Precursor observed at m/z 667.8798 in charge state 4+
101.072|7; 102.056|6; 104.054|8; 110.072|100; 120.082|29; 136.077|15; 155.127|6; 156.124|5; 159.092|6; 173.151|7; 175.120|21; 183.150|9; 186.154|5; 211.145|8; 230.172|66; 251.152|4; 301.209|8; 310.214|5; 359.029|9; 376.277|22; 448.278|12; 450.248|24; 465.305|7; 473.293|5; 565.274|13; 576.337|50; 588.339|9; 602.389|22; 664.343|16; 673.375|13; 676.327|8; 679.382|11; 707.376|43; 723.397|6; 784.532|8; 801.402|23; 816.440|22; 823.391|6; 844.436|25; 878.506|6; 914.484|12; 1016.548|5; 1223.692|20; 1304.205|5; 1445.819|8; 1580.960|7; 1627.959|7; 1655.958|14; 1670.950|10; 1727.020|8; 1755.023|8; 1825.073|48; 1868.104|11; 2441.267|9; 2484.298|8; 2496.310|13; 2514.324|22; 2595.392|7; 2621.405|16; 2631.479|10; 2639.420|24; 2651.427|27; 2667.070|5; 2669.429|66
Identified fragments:
imm Q 101.07
imm M 104.05
imm H 110.07
imm F 120.08
y1 175.12
int(PL-CO) 183.15
int(PL) 211.15
tag ion 230.17
int(LH) 251.15
b1 301.21
int(PLV) 310.21
b2 448.28
y3 450.25
y4 565.27
b3 576.34
int(PFK(+229.16)) 602.39
y5 664.34
a4 679.38
b4 707.38
y6 801.40
a5 816.44
b5 844.44
y7 914.48
y10 1223.69
b8 1445.82
y11 1580.96
a10 1627.96
b10 1655.96
a11 1727.02
b11 1755.02
y13 1825.07
b12 1868.10
Best candidate: (+229.16)-AFQMHPFK(+229.16)PLVLHVDFQR
Posterior probability: 99%
Elemental formula: C121[13C]8H196N30[15N]2O27S
Theoretical neutral mass: 2667.4877 Da
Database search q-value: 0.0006
Protein: Large ribosomal subunit protein bL25 (rplY, Q0KEP9)
Location: 75-92
Stretches of unproven order: P6-F7, P9-L10, F16-Q17

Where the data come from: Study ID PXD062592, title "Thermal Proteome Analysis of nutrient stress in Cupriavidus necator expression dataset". Species of origin: Cupriavidus necator H16. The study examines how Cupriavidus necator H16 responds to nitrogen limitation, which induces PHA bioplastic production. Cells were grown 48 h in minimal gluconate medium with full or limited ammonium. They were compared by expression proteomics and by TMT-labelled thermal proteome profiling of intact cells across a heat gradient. Enzyme: trypsin. Instrument | Q Exactive. Where isotope peaks gave a fragment's charge, it was converted to its singly charged m/z.